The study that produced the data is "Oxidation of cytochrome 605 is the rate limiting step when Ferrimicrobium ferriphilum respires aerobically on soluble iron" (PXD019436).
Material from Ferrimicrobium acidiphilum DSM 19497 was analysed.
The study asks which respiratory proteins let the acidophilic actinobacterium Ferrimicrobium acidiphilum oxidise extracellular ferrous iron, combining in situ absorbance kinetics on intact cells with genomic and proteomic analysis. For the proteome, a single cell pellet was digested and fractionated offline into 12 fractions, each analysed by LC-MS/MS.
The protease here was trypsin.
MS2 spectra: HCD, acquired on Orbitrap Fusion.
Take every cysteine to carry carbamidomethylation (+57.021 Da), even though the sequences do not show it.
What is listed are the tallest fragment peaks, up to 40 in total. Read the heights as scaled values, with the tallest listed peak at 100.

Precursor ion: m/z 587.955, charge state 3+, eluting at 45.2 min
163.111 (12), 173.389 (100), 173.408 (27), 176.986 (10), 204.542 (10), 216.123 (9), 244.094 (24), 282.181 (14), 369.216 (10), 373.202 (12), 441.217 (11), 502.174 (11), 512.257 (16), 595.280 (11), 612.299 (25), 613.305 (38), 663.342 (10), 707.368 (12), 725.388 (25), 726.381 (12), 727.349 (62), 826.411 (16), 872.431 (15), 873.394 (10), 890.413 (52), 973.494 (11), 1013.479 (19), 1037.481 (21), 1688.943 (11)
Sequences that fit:
1. DQSPLALFYNTAM(ox)FK (very strong)
Modified residues: oxidation on M13 | Calculated monoisotopic mass: 1760.8444 Da | Matched intensity: 54% | Cleavages seen: 8 of 14 | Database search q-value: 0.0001 | Precursor neutral mass: 1760.843 Da
Marked peaks: y(6) (727.349), y(7) (890.413), y(5) (613.305), b(6) (612.299), b(7) (725.388), b(2) (244.094), y(8) (1037.481), y(7)-64 (826.411), y(4) (512.257), int PLA (282.181), b(6)-17 (595.280), y(3) (441.217), y(7)-17 (873.394), int SPLA (369.216)